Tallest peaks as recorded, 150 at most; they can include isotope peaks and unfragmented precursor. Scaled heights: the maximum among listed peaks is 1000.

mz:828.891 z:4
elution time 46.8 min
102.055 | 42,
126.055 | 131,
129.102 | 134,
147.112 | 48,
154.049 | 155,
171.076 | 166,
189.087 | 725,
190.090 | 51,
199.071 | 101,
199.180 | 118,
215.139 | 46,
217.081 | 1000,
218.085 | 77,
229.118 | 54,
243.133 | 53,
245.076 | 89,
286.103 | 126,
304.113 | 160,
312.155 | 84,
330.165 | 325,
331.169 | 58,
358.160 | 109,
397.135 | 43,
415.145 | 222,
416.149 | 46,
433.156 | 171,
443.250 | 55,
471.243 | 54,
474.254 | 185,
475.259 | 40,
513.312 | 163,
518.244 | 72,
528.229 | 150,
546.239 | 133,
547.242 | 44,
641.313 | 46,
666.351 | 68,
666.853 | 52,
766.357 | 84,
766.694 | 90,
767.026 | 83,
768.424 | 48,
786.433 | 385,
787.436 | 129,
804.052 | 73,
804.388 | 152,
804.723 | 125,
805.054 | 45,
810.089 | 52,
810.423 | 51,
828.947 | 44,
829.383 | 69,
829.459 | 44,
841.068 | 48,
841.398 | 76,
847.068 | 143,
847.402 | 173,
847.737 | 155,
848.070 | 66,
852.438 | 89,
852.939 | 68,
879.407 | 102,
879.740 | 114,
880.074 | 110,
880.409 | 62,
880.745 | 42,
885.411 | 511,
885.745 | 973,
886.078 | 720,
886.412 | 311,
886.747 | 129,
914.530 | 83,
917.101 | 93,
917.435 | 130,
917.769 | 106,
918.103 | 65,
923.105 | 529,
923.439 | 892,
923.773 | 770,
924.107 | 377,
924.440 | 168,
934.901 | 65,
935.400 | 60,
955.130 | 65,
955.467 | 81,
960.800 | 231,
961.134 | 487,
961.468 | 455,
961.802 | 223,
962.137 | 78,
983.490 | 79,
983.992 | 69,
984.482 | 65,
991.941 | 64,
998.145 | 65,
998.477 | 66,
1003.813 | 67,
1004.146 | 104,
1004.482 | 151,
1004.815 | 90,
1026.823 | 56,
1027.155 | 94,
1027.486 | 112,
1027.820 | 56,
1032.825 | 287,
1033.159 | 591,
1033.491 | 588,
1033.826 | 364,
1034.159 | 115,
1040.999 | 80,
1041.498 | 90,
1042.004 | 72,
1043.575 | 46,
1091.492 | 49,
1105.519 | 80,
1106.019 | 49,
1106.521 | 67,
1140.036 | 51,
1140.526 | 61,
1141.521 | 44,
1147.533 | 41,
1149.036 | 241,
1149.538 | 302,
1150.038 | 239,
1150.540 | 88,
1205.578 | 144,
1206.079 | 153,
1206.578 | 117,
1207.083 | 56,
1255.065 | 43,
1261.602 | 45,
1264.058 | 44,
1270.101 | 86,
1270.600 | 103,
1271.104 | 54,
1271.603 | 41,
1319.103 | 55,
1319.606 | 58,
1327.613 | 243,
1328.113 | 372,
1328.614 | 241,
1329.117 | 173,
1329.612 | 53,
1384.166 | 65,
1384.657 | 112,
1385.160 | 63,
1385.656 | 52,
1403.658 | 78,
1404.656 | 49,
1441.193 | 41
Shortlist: {"SESELIDELSEDFDRSEC(cam)KEKPSKPTEK": "secure"}
Modifications: carbamidomethylation on C18; Matched intensity: 83%; Bond coverage: 18 of 27; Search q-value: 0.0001; Source protein: Calpastatin (CAST, P20810); Protein positions: 364-391; Taxon: Homo sapiens; Measured neutral mass: 3311.535 Da; Stretches of unproven order: S1-E2, F13-D14, R15-E17, C18-K19, P22-K24, P25-E27
Fragment ions:
217.081 → b2
885.745 → y22+++ isotope
923.439 → y23+++ isotope
923.773 → y23+++ 2nd isotope
189.087 → a2
886.078 → y22+++ 2nd isotope
1033.159 → y26+++ isotope
1033.491 → y26+++ 2nd isotope
923.105 → y23+++
885.411 → y22+++
961.134 → y24+++ isotope
961.468 → y24+++ 2nd isotope
786.433 → y7
924.107 → y23+++ 3rd isotope
1328.113 → y22++ isotope
1033.826 → y26+++ 3rd isotope
330.165 → int(SEL)
886.412 → y22+++ 3rd isotope
1149.538 → y19++ isotope
1032.825 → y26+++
1327.613 → y22++
1328.614 → y22++ 2nd isotope
1149.036 → y19++
1150.038 → y19++ 2nd isotope
960.800 → y24+++
961.802 → y24+++ 3rd isotope
415.145 → b4-H2O
474.254 → y4
1329.117 → y22++ 3rd isotope
847.402 → y21+++ isotope
433.156 → b4
304.113 → b3
847.737 → y21+++ 2nd isotope
1206.079 → y20++ isotope
804.388 → y20+++ isotope
1004.482 → y25+++ 2nd isotope
528.229 → b5-H2O
1205.578 → y20++
847.068 → y21+++
129.102 → y1-H2O
546.239 → b5
787.436 → y7 isotope
286.103 → b3-H2O
804.723 → y20+++ 2nd isotope
1206.578 → y20++ 2nd isotope
1384.657 → y23++ isotope
358.160 → int(IDE)
1004.146 → y25+++ isotope
1270.600 → y21++ isotope
199.071 → b2-H2O
1041.498 → y17++ isotope
766.694 → y19+++ isotope
1004.815 → y25+++ 3rd isotope
852.438 → y14++
245.076 → int(DE)
1150.540 → y19++ 3rd isotope
1270.101 → y21++
766.357 → y19+++
312.155 → int(SEL-H2O)
767.026 → y19+++ 2nd isotope
914.530 → y8
1105.519 → y18++
1040.999 → y17++
983.490 → y16++
218.085 → b2 isotope
804.052 → y20+++
518.244 → a5
1042.004 → y17++ 2nd isotope
983.992 → y16++ isotope
666.351 → y11++
852.939 → y14++ isotope
1106.521 → y18++ 2nd isotope
1003.813 → y25+++
848.070 → y21+++ 3rd isotope
1384.166 → y23++
1385.160 → y23++ 2nd isotope
1319.606 → y22-NH3++ isotope
331.169 → int(SEL) isotope
1207.083 → y20++ 3rd isotope
1319.103 → y22-NH3++
443.250 → int(SELI)
229.118 → y4-NH3++
471.243 → int(ELID)
1271.104 → y21++ 2nd isotope
243.133 → int(EL)
1385.656 → y23++ 3rd isotope
666.853 → y11++ isotope
1140.036 → y19-H2O++
190.090 → a2 isotope
1106.019 → y18++ isotope
147.112 → y1
768.424 → y7-H2O
416.149 → b4-H2O isotope
1043.575 → y9
215.139 → int(EL-CO)
641.313 → b6-H2O
805.054 → y20+++ 3rd isotope
547.242 → b5 isotope
1264.058 → b21++
102.055 → imm. E
1271.603 → y21++ 3rd isotope
475.259 → y4 isotope

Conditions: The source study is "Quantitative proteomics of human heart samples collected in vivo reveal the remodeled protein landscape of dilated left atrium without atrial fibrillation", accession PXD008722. Biological source: Homo sapiens. Conditions of this sample: material: right atrium biopsy; clinical group: mitral valve regurgitation; fraction: 12. Peptides were generated by digestion with trypsin. How were the spectra acquired? On Q Exactive, using HCD.